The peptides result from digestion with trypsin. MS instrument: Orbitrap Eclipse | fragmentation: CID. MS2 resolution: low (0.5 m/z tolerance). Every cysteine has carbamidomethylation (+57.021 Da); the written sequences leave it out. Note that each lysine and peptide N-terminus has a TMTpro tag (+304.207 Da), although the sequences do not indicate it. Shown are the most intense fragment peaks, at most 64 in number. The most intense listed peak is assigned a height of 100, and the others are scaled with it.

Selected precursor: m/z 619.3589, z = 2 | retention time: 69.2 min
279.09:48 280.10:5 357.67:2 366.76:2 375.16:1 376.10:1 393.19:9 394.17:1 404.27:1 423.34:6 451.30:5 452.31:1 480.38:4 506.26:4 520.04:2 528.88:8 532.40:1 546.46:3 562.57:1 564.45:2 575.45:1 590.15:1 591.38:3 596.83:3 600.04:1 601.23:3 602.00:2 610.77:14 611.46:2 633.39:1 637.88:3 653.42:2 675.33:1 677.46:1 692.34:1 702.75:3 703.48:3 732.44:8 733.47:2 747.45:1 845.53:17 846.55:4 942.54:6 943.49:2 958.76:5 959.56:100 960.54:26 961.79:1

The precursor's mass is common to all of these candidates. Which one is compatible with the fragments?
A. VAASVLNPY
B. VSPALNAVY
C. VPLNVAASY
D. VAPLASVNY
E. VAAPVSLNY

Choose A, VAASVLNPY.

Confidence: confident
Ion assignments:
ion	m/z
b7	959.56
y2	279.09
b7 M+1	960.54
b6	845.53
y3	393.19
b5	732.44
b7-NH3	942.54
y4	506.26
b6 M+1	846.55
b3	546.46
b7-NH3 M+1	943.49
b5 M+1	733.47
b4	633.39
y3 M+1	394.17